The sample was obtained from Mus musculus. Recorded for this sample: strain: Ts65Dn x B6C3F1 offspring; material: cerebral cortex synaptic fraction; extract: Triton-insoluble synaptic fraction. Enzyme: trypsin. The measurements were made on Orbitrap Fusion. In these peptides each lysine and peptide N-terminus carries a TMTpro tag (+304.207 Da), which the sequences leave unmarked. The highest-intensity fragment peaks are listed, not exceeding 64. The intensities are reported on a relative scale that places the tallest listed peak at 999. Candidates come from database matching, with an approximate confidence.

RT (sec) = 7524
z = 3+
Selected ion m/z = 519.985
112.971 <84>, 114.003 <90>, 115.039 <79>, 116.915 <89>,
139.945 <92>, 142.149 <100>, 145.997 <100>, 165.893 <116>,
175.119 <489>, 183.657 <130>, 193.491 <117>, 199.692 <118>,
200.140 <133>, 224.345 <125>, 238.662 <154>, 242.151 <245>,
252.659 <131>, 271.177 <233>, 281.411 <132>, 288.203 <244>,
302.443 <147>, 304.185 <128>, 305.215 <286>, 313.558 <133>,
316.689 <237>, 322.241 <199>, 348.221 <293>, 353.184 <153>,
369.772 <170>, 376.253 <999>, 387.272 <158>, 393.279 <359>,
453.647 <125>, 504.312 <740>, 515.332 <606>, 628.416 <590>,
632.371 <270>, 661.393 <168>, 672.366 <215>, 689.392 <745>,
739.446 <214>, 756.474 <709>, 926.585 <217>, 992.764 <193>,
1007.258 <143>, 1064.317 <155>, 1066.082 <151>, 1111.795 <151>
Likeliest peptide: AQQGLQLQVLR - secure, 99%
PTMs: only the fixed ones
Molecular formula: C62[13C]7H121N19[15N]2O19
Monoisotopic mass: 1556.9323 Da
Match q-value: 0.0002
Organism: Mus musculus
Neutral mass: 1556.933 Da
Explained peaks:
- y1, 175.119
- int(LQ), 242.151
- y2-NH3, 271.177
- y2, 288.203
- tag ion, 305.215
- b1, 376.253
- y3, 387.272
- b2, 504.312
- y4, 515.332
- y5, 628.416
- b3, 632.371
- a4, 661.393
- b4-NH3, 672.366
- b4, 689.392
- y6-NH3, 739.446
- y6, 756.474
- y8, 926.585